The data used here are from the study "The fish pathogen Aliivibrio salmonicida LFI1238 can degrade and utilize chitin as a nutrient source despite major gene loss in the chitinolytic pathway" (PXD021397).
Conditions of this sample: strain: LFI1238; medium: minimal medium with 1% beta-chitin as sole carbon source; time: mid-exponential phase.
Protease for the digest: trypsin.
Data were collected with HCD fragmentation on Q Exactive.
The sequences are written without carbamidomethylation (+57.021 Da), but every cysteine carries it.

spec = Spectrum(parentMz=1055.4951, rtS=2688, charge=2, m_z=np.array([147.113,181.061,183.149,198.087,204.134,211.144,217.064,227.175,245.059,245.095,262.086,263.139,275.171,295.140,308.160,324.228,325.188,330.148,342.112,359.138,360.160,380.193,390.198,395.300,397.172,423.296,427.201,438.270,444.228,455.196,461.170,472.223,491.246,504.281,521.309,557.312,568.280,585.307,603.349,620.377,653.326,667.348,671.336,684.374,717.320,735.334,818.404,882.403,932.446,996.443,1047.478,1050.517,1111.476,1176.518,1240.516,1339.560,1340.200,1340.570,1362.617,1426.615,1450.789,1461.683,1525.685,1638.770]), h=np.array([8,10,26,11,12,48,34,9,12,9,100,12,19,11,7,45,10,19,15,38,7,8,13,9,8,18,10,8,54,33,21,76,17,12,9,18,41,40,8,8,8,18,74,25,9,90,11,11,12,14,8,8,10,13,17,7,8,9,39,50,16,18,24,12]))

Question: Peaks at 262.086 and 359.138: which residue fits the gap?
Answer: Delta = 97.052; match: proline (P) (residue mass 97.053).

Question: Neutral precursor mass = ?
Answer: 2108.976 Da, i.e. (m/z − 1.00728) × 2.

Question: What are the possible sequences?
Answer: M[Oxidation]NPLLVSVEDNFPM[Oxidation]TDAGK (0.98)

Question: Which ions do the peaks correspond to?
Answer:
147.113: y1
183.149: internal-PL-28
198.087: b2-64
204.134: y2
211.144: internal-PL
227.175: internal-LL
245.059: b2-17
245.095: internal-PM[Oxidation]
262.086: b2
275.171: y3
295.140: b3-64
324.228: internal-PLL
325.188: internal-NPL
342.112: b3-17
359.138: b3
390.198: y4
423.296: internal-PLLV
438.270: internal-NPLL
444.228: a4
455.196: b4-17
461.170: internal-PM[Oxidation]TD
472.223: b4
491.246: y5
521.309: b5-64
557.312: a5
568.280: b5-17
585.307: b5
620.377: b6-64
667.348: b6-17
671.336: y7-64
684.374: b6
717.320: y7-18
735.334: y7
818.404: y8-64
882.403: y8
932.446: y9-64
996.443: y9
1047.478: y10-64
1111.476: y10
1176.518: y11-64
1240.516: y11
1362.617: y13-64
1426.615: y13
1461.683: y14-64
1525.685: y14
1638.770: y15

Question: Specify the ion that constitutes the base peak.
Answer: m/z 262.086 is labelled b2, which refers to the first 2 residues (MN), charge 1+.

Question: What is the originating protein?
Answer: Putative outer membrane protein (VSAL_I0165, B6EPC2), residues 86 to 104.

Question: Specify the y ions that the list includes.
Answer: y1, y2, y3, y4, y5, y7, y8, y9, y10, y11, y13, y14 and y15.

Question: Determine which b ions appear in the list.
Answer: b2, b3, b4, b5 and b6.